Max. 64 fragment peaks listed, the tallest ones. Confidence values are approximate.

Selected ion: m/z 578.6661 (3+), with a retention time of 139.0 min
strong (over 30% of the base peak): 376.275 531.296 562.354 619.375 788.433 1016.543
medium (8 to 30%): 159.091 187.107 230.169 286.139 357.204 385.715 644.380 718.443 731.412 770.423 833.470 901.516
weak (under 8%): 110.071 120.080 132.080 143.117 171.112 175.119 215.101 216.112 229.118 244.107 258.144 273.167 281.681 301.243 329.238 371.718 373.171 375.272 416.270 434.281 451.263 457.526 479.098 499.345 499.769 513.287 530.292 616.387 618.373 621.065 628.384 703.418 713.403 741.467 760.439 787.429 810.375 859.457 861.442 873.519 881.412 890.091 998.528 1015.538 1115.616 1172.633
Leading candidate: (+229.16)-VSDLSGLDVGWK(+229.16) (prob. 0.99)
PTMs: a TMT 6/10/11-plex tag on the N-terminus and a TMT 6/10/11-plex tag on K12
Elemental formula: C73[13C]8H130N16[15N]2O23
Error: -0.0 ppm
Share of listed intensity explained: 90%
Backbone bonds with an ion: 11 of 11
From protein: Peroxisomal bifunctional enzyme (EHHADH, A0ABI8A615)
Neutral mass: 1732.976 Da
Assigned peaks:
  143.117 internal GL-CO
  159.091 imm. W
  171.112 internal GL
  187.107 internal DV-CO
  215.101 internal DV
  216.112 internal GW-CO
  229.118 internal DL
  230.169 intact tag
  244.107 internal GW
  258.144 internal LSG
  273.167 y2-NH3^2+
  281.681 y2^2+
  286.139 internal GLD
  301.243 a1
  329.238 b1
  373.171 internal DLSG
  376.275 y1
  416.270 b2
  513.287 b3-H2O
  531.296 b3
  562.354 y2
  616.387 a4
  619.375 y3
  644.380 b4
  703.418 a5
  713.403 b5-H2O
  718.443 y4
  731.412 b5
  760.439 a6
  770.423 b6-H2O
  788.433 b6
  833.470 y5
  873.519 a7
  901.516 b7
  998.528 b8-H2O
  1016.543 b8
  1115.616 b9
  1172.633 b10

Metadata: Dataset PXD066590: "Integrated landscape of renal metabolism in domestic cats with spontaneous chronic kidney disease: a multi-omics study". Species sampled: Felis catus. Recorded for this sample: material: kidney cortex. Protease: trypsin. These spectra were measured on Orbitrap Fusion Lumos.